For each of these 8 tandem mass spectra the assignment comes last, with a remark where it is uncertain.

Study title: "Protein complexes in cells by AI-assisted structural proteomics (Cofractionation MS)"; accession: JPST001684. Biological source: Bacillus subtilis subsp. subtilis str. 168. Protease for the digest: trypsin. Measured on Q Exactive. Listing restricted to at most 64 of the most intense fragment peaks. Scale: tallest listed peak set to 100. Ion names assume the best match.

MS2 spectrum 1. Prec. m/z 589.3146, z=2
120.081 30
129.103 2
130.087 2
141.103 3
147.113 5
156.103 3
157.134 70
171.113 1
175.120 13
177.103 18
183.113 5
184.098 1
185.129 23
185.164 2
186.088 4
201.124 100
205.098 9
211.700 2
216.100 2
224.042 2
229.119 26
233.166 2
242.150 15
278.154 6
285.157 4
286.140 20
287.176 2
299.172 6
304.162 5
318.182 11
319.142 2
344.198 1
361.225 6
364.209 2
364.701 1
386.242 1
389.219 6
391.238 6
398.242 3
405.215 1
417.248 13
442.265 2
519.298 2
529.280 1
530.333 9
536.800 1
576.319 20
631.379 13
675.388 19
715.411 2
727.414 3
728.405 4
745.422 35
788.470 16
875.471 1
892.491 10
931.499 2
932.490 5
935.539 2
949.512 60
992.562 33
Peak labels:
ion	m/z
y1 +R	175.12
y2 +E	304.16
y3 +L	417.25
y4 +L	530.33
y5 +T	631.38
y6 +N	745.42
y7 +F	892.49
y8 +G	949.51
b2 +DL	229.12
b3 +G	286.14
y6-H2O	727.41
y6-H2O 2+	364.21
y6-NH3 2+	364.70
y7-NH3	875.47
y8-H2O	931.50
y8-NH3	932.49
a2	201.12
int. LG	171.11
int. GF-CO	177.10
int. GF	205.10
int. NT	216.10
int. LGF	318.18
int. GFN	319.14
int. NTLL	442.27
imm F	120.08
Call: DLGFNTLLER 99%
Mass error: +0.6 ppm; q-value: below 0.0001; From protein: DNA polymerase I (polA, O34996); Location: 277-286; Observed mass: 1176.615 Da

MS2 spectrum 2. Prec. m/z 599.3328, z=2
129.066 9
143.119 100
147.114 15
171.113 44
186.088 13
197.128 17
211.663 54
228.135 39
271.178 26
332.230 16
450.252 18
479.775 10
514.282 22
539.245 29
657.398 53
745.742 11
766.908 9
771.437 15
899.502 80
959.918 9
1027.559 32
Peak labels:
ion	m/z
y1 +K	147.11
y3 +GK	332.23
y6 +PEV	657.40
y7 +N	771.44
y9 +GA	899.50
y9 2+	450.25
y11 +GA	1027.56
y11 2+	514.28
b2 +GL	171.11
b3 +G	228.14
a2	143.12
int. GA	129.07
int. AN	186.09
Call: GLGAGANPEVGKK 99%
Mass error: -0.2 ppm; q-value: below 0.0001; From protein: Cell division protein FtsZ (ftsZ, P17865); Location: 68-80; Observed mass: 1196.651 Da

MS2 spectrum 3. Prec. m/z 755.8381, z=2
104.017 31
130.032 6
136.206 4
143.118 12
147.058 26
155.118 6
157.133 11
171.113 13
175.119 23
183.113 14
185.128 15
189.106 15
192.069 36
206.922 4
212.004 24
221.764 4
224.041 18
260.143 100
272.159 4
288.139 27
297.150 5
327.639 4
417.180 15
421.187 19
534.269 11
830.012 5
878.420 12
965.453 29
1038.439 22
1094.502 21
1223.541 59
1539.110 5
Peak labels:
ion	m/z
y1 +R	175.12
y3 +MD	421.19
y4 +I	534.27
y7 +MNV	878.42
y8 +S	965.45
y9 +E	1094.50
y10 +E	1223.54
b2 +C[+71.0371]L	288.14
b3 +E	417.18
a1	147.06
a2	260.14
Call: C[+71.0371]LEESMNVIMDR 90%
From protein: Surfactin synthase subunit 3 (srfAC, Q08787); Location: 51-62; Observed mass: 1509.662 Da

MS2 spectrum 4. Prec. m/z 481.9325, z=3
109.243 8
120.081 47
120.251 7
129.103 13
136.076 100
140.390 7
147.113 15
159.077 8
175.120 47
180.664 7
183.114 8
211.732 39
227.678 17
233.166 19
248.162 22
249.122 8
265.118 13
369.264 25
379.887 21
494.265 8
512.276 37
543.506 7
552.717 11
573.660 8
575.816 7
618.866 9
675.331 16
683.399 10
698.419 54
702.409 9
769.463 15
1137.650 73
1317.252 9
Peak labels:
ion	m/z
y1 +K	147.11
y2 +T	248.16
y4 +TY	512.28
b3 +IRV	369.26
b6 +ITD	698.42
b7 +A	769.46
y1-H2O	129.10
y4-H2O	494.27
b4-NH3 2+	233.17
imm Y	136.08
Call: IRVITDAYTYTK 99%
Mass error: -0.9 ppm; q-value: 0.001; From protein: Cell wall-binding protein YqgA (yqgA, P54484); Location: 44-55; Observed mass: 1442.776 Da

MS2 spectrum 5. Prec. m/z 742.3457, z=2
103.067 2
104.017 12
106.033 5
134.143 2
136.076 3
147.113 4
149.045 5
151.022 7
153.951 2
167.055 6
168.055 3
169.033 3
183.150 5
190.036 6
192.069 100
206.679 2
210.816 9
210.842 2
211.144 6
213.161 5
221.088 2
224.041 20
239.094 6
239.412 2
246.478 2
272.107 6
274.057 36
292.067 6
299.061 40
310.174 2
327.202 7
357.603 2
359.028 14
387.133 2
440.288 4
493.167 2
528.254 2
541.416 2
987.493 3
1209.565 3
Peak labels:
ion	m/z
y1 +K	147.11
y2 +Y	310.17
y4 +AM[+15.9949]	528.25
b2 +IP	211.14
a2	183.15
imm Y	136.08
Call: IPC[+71.0371]DEVIDAM[+15.9949]YK 90%
From protein: Probable L-serine dehydratase, alpha chain (sdaAA, O34607); Location: 245-256; Observed mass: 1482.677 Da

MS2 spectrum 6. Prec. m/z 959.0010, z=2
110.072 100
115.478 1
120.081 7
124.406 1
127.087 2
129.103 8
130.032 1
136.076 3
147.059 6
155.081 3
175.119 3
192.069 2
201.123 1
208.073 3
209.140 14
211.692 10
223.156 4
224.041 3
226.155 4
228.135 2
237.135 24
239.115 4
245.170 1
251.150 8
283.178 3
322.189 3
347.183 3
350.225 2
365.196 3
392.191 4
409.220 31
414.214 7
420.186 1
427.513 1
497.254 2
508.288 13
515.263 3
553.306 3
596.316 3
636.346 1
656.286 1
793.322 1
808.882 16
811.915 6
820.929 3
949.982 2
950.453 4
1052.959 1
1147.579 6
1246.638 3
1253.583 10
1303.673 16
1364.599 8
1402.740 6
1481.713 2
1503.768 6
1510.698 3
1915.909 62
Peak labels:
ion	m/z
y1 +R	175.12
y10	1147.58
y11 +V	1246.64
y12 +G	1303.67
y13 +V	1402.74
y15 2+ +HT	820.93
b3 +YIH	414.21
b4 +T	515.26
y15-H2O 2+	811.92
b4-H2O	497.25
b5-H2O	596.32
imm H	110.07
imm Y	136.08
Call: YIHTVGVMNTAIELAER 90%
Mass error: +2.5 ppm; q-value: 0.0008; From protein: Bis(5'-nucleosyl)-tetraphosphatase, symmetrical (yqeK, P54456); Location: 19-35; Observed mass: 1915.987 Da

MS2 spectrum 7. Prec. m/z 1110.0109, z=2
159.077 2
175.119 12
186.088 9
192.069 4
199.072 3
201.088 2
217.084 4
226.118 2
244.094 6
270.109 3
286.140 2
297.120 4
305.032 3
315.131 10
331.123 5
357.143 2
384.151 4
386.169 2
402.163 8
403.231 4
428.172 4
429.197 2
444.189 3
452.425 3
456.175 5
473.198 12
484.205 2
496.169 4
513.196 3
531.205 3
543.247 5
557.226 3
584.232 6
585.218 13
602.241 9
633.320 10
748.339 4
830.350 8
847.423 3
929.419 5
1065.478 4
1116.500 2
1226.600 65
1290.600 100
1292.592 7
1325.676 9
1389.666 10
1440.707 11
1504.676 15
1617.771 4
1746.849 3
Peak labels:
ion	m/z
y1 +R	175.12
y3 +LD	403.23
y5 +TE	633.32
y6 +D	748.34
y7 +V	847.42
y9 +AM[+15.9949]	1065.48
y11 +PQ	1290.60
y12 +V	1389.67
y13 +D	1504.68
y14 +I	1617.77
b2 +AS	159.08
b4 +EN	402.16
b5 +A	473.20
b6 +E	602.24
b8 +ID	830.35
b9 +V	929.42
y11-CH4SO	1226.60
y12-CH4SO	1325.68
b3-H2O	270.11
b4-H2O	384.15
b5-NH3	456.18
b6-H2O	584.23
b6-NH3	585.22
int. NA	186.09
int. SE-H2O	199.07
int. AE	201.09
int. SE	217.08
int. PQ	226.12
int. EN	244.09
int. ENA-H2O	297.12
int. ENA	315.13
int. SEN	331.12
int. AEID	429.20
int. PQAM[+15.9949]	444.19
Call: ASENAEIDVPQAM[+15.9949]VDTELDR 99%
Mass error: +0.6 ppm; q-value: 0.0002; From protein: Trigger factor (tig, P80698); Location: 296-315; Observed mass: 2218.007 Da

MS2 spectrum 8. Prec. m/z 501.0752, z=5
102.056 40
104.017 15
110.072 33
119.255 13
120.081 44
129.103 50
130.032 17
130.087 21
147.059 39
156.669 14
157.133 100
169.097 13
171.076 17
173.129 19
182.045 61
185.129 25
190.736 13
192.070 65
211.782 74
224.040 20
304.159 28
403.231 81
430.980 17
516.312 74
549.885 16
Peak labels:
ion	m/z
y2 +ER	304.16
y3 +V	403.23
y4 +I	516.31
b2 +AL	185.13
a2	157.13
imm E	102.06
imm H	110.07
Call: ALEEPIRQIAHNAGLEGSVIVER 60%
Observed mass: 2500.340 Da